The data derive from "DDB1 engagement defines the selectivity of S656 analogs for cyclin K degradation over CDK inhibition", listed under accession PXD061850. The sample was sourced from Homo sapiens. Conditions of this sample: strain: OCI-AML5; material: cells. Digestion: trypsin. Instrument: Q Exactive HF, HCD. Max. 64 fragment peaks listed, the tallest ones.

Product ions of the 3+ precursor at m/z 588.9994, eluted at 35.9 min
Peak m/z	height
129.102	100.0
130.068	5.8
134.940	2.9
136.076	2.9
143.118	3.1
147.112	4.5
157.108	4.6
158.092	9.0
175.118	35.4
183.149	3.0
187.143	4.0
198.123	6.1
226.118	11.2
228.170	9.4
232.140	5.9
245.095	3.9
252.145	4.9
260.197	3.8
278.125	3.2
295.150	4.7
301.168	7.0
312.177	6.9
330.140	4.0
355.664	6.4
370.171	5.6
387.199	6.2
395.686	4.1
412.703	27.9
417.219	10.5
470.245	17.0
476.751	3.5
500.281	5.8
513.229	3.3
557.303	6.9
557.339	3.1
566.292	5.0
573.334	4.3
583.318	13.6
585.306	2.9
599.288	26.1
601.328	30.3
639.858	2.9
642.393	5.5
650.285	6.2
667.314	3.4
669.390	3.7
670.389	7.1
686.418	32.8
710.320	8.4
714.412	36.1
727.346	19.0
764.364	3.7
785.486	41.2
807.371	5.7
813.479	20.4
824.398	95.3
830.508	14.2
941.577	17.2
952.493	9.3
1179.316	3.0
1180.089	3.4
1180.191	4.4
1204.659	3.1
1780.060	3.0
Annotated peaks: {"y1-H2O": 157.108, "y1-NH3": 158.092, "y1": 175.118, "internal PQ-CO": 198.123, "internal PQ": 226.118, "internal VK": 228.170, "y2-NH3": 295.150, "b5++": 301.168, "y2": 312.177, "y6-NH3++": 355.664, "b3-NH3": 370.171, "b3": 387.199, "y7++": 412.703, "y4": 470.245, "y8++": 476.751, "b4": 500.281, "internal PQESA": 513.229, "a5": 573.334, "parent-NH3+++": 583.318, "y5": 599.288, "b5": 601.328, "b11-NH3++": 639.858, "internal PQESAH": 650.285, "a6": 686.418, "y6-NH3": 710.320, "b6": 714.412, "y6": 727.346, "a7": 785.486, "y7-NH3": 807.371, "b7": 813.479, "y7": 824.398, "b8": 941.577, "y8": 952.493}
Suggested sequence: RTEITIVKPQESAHR
Probability correct: 90%
Modified residues: none
Calculated monoisotopic mass: 1763.9642 Da
Source protein: Septin-9 (SEPTIN9, Q9UHD8)
Residues: 149-163
Organism: Homo sapiens
Residues whose order the peaks leave open: R1-E3, S12-A13